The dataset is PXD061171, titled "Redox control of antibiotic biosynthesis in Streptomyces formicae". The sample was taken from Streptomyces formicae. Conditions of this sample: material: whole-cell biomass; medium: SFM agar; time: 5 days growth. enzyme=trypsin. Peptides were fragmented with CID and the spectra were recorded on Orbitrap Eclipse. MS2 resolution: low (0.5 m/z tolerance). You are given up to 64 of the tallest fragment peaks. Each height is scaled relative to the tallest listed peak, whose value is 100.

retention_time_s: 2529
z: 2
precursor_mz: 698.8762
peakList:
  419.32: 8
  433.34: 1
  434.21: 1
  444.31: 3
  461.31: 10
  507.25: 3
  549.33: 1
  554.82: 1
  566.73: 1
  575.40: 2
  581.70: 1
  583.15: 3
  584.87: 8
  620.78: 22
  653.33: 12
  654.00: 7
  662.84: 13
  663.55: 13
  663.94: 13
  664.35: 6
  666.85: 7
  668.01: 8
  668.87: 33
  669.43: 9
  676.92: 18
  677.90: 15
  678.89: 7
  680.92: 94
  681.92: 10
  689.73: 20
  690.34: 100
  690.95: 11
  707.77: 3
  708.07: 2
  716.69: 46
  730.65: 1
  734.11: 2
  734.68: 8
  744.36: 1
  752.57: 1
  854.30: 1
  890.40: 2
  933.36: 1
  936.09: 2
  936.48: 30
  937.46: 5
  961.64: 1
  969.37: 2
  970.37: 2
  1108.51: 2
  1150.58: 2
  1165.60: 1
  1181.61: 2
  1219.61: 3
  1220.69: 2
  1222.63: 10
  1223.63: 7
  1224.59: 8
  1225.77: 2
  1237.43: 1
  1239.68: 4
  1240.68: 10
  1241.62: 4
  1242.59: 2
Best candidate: [TMTpro]-RPTAC[Carbamidomethyl]AFGGR (very high)
PTMs: a TMTpro tag on the N-terminus and carbamidomethylation on C5
Calculated mass: 1395.7366 Da
Precursor error: +0.9 ppm
Share of listed intensity explained: 27%
Bond coverage: 3 of 9
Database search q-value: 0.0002
Fragment annotation: {"507.25": "y5", "936.48": "y9", "461.31": "b1", "1222.63": "b9", "419.32": "y4-NH3", "690.34": "precursor-H2O^2+", "937.46": "y9 isotope", "1223.63": "b9 isotope"}